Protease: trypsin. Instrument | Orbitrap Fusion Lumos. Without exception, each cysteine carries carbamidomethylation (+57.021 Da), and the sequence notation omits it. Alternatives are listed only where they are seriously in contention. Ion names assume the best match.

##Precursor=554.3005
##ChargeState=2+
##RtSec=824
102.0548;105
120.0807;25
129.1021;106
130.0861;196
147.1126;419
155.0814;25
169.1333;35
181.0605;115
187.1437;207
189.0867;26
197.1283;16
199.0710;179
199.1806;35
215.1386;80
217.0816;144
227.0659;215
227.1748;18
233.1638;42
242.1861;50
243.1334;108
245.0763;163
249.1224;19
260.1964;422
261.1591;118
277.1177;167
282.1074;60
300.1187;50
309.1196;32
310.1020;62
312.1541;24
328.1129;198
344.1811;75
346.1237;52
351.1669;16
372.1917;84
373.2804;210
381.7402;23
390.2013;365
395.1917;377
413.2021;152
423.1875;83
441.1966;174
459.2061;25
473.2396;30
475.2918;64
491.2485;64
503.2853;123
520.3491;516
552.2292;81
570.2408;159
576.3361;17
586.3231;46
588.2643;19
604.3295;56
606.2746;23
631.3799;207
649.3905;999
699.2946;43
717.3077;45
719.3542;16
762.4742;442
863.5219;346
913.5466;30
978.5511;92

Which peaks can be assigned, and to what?
649.3905: y5, 520.3491: y4, 762.4742: y6, 260.1964: y2, 147.1126: y1, 390.2013: int(LEF), 863.5219: y7, 227.0659: b2-H2O, 373.2804: y3, 631.3799: y5-H2O, 187.1437: int(TL-CO), 328.1129: b3-H2O, 130.0861: y1-NH3, 441.1966: b4-H2O, 277.1177: int(EF), 245.0763: b2, 570.2408: b5-H2O, 217.0816: a2, 503.2853: int(LEFL), 261.1591: int(FL), 243.1334: int(LE), 129.1021: y1-H2O, 102.0548: a1, 978.5511: y8, 372.1917: int(LEF-H2O), 215.1386: int(TL), 344.1811: int(TLE), 491.2485: int(TLEF), 346.1237: b3, 242.1861: y2-H2O, 717.3077: b6-H2O, 233.1638: int(FL-CO), 199.1806: int(LI-CO), 459.2061: b4, 120.0807: imm F, 381.7402: y6²⁺, 249.1224: int(EF-CO), 227.1748: int(LI), 197.1283: int(TL-H2O)

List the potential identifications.
EDTLEFLIK, probability 99%